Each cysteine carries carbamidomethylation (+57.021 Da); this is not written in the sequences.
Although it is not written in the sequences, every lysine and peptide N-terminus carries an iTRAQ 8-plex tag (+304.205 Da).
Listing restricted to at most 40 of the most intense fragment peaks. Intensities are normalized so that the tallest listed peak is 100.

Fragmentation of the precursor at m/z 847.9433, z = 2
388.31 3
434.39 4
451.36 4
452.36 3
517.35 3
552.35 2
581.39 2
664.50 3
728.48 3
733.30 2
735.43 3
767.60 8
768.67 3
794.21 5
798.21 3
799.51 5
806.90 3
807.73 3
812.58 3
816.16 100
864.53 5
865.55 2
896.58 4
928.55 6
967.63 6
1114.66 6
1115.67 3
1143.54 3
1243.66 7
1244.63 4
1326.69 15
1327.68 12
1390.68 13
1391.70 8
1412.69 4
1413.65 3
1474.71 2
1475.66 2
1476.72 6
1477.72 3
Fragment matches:
451.36,y1
552.35,y2
767.60,y4
896.58,y5
967.63,y6
1114.66,y7
1243.66,y8
452.36,b1
581.39,b2
728.48,b3
799.51,b4
928.55,b5
1143.54,b7
1244.63,b8
434.39,y1-NH3
768.67,y4 iso1
Possible identities:
#1 M(+15.99)EFAESQTK - 0.99
Modified residues: oxidation on M1
Theoretical neutral mass: 1693.8806 Da
Precursor error: -5.1 ppm
Cleavages seen: 7 of 8
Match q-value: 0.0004
Precursor neutral mass: 1693.872 Da

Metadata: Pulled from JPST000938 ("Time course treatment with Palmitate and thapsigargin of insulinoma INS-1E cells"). Organism(s): Rattus rattus. Conditions of this sample: material: INS-1E insulinoma cells; strain: INS-1E. Digest: trypsin. Acquisition details: instrument LTQ Orbitrap Velos, fragmentation CID. Expect fragment mass errors of up to 0.5 m/z.